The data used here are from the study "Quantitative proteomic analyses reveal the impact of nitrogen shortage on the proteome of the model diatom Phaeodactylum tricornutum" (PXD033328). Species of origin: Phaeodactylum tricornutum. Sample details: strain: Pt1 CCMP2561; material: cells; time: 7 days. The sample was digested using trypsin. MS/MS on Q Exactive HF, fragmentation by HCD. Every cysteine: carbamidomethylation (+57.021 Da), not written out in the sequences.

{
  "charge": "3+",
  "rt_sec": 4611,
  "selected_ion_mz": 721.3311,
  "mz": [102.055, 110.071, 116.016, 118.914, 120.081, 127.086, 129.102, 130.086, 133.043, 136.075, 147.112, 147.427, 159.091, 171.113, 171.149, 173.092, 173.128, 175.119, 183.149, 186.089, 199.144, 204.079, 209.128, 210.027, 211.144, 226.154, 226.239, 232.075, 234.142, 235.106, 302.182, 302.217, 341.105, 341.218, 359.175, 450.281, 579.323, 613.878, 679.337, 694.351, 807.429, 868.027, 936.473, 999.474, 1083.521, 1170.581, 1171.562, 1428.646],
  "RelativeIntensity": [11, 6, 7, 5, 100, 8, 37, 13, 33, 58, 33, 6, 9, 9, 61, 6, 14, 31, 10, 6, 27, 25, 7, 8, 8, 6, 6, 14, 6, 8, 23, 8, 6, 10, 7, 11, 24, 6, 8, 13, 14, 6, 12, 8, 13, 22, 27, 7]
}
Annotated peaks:
147.112 → y1+
450.281 → y3+
579.323 → y4+
694.351 → y5+
807.429 → y6+
936.473 → y7+
1170.581 → y9+
199.144 → b2+
359.175 → b3+
129.102 → y1-H2O+
130.086 → y1-NH3+
171.149 → a2+
186.089 → int(AN)
204.079 → int(CA-CO)
232.075 → int(CA)
235.106 → int(FS)
102.055 → imm E
120.081 → imm F
133.043 → imm C(cam)
Top candidate: VVCANGDEFSFEIDEFRK (99%)
Modifications: only the fixed ones
Elemental formula: C95H140N24O32S
Error: -3.3 ppm
Share of listed intensity explained: 59%
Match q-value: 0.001
From protein: 3-isopropylmalate dehydratase (PTTT1_LOCUS3400, A0A8J9RZE3)
Position in protein: 363-380
Organism: Phaeodactylum tricornutum
Measured neutral mass: 2160.971 Da
Residues whose order the peaks leave open: A4-F9, S10-F11, F16-R17